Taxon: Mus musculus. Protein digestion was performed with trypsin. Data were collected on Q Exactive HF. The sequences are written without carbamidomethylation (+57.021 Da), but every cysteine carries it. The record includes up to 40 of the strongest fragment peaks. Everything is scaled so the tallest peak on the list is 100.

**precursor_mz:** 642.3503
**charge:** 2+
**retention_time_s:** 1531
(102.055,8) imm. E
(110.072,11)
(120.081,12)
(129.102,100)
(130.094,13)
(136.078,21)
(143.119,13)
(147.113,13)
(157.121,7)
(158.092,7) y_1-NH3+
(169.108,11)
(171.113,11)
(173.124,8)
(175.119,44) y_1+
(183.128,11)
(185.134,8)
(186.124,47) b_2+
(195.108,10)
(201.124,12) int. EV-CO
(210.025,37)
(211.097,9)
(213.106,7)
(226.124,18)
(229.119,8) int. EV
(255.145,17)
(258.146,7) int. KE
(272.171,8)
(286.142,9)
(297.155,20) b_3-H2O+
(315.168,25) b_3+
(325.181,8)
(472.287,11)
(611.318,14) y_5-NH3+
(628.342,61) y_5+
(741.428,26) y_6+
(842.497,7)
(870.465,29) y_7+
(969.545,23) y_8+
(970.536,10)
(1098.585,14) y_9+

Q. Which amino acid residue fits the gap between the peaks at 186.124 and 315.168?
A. The distance between the peaks is 129.044, which fits the residue mass of glutamate (E), 129.043.

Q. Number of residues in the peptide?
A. It has 11 residues.

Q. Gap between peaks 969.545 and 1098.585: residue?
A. That is a gap of 129.040, so it matches glutamate (E) (residue mass 129.043).

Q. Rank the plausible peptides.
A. GKEVEIPQVER (very strong)

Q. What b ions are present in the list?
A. b2 and b3.